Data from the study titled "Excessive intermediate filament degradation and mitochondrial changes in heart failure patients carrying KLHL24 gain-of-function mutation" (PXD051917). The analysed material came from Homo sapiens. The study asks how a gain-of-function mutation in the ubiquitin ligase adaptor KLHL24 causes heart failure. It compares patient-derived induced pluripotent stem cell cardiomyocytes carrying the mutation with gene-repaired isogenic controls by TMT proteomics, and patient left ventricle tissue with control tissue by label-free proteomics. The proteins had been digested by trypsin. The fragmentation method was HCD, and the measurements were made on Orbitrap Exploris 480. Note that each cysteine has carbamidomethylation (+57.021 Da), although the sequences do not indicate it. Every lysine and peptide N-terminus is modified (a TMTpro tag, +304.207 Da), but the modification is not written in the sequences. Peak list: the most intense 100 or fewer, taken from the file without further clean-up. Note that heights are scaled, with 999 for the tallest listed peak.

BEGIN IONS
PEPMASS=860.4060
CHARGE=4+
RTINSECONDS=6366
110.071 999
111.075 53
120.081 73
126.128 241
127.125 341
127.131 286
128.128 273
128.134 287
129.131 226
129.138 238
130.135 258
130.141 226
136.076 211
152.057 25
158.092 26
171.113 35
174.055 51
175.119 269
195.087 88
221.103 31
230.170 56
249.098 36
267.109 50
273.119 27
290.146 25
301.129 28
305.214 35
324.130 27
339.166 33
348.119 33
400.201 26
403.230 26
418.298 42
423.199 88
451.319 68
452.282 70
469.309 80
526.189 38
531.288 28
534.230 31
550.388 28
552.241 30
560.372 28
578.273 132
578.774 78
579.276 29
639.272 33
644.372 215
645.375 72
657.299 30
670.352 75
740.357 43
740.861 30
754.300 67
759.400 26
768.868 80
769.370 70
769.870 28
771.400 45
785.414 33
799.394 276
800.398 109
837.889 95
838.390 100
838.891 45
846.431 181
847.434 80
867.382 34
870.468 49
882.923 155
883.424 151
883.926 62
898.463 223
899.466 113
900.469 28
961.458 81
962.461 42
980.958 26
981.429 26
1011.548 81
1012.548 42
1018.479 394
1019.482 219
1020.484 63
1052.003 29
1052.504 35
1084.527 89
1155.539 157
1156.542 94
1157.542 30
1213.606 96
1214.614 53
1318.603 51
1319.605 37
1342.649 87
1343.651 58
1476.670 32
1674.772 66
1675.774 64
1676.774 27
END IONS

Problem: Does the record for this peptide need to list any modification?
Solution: Yes, this peptide has dioxidation on W2.

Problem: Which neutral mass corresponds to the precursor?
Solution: With 1.00728 as the proton mass, (m/z − 1.00728) × 4 = 3437.595 Da.

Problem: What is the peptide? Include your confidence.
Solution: FW(+31.99)EVISDEHGIDPTGTYHGDSDLQLDR, fairly high

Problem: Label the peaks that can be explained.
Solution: 175.12 [y1], 290.15 [y2], 403.23 [y3], 531.29 [y4], 644.37 [y5], 759.40 [y6], 846.43 [y7], 961.46 [y8], 1018.48 [y9], 1155.54 [y10], 578.27 [y10++], 1318.60 [y11], 1476.67 [y13], 1674.77 [y15], 837.89 [y15++], 452.28 [b1], 670.35 [b2], 799.39 [b3], 898.46 [b4], 1011.55 [b5], 1213.61 [b7], 1342.65 [b8], 740.36 [b9++], 768.87 [b10++], 882.92 [b12++], 158.09 [y1-NH3], 273.12 [y2-NH3], 1052.00 [b16-H2O++], 771.40 [a3], 870.47 [a4], 171.11 [internal GI], 195.09 [internal HG], 249.10 [internal EH-H2O], 267.11 [internal EH], 301.13 [internal YH], 324.13 [internal EHG], 348.12 [internal W(+31.99)E], 423.20 [internal HGID], 657.30 [internal PTGTYH], 110.07 [immonium H], 120.08 [immonium F], 136.08 [immonium Y], 305.21 [whole tag], 126.13 [reporter], 127.13 [reporter], 127.13 [reporter], 128.13 [reporter], 128.13 [reporter], 129.13 [reporter], 129.14 [reporter], 130.14 [reporter], 130.14 [reporter], 111.08 [immonium H isotope], 578.77 [y10++ isotope], 579.28 [y10++ 2nd isotope], 645.38 [y5 isotope], 740.86 [b9++ isotope], 769.37 [b10++ isotope], 769.87 [b10++ 2nd isotope], 800.40 [b3 isotope], 838.39 [y15++ isotope], 838.89 [y15++ 2nd isotope], 847.43 [y7 isotope], 883.42 [b12++ isotope], 883.93 [b12++ 2nd isotope], 899.47 [b4 isotope], 900.47 [b4 2nd isotope], 962.46 [y8 isotope], 1012.55 [b5 isotope], 1019.48 [y9 isotope], 1020.48 [y9 2nd isotope], 1052.50 [b16-H2O++ isotope], 1156.54 [y10 isotope], 1157.54 [y10 2nd isotope], 1214.61 [b7 isotope], 1319.61 [y11 isotope], 1343.65 [b8 isotope], 1675.77 [y15 isotope], 1676.77 [y15 2nd isotope]

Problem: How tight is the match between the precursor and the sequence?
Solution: The deviation from the calculated m/z of 860.4066 is -0.7 ppm.